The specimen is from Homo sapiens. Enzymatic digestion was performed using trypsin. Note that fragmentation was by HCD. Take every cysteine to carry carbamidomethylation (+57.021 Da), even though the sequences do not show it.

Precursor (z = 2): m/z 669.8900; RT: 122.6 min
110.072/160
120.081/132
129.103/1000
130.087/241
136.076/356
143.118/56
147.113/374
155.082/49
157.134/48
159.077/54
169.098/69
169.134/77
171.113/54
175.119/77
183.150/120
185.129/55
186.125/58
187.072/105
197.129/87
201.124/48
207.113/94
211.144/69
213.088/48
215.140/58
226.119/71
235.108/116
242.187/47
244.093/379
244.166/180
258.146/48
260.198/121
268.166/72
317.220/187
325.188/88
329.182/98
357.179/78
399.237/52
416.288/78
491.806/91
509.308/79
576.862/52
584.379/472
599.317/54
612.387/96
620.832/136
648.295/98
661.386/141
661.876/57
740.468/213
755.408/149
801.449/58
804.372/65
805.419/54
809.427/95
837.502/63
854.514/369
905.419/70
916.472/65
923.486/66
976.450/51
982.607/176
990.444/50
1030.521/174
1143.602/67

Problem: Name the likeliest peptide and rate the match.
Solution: DAGLKNGVPAVGLK
P(correct): 99%
Lower-ranked matches: none in contention

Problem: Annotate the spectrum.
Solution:
y1-H2O 129.103
y1-NH3 130.087
GL-CO internal 143.118
y1 147.113
a2 159.077
PA internal 169.098
VP-CO internal 169.134
GL internal 171.113
b2 187.072
VP internal 197.129
y2-H2O 242.187
b3 244.093
y2 260.198
VPA internal 268.166
y3 317.220
GVPA internal 325.188
a4 329.182
b4 357.179
KNGV internal 399.237
y4 416.288
y10²⁺ 491.806
y12²⁺ 576.862
y6 584.379
b6 599.317
p-NH3²⁺ 661.386
y8 740.468
b8 755.408
y9 854.514
y10 982.607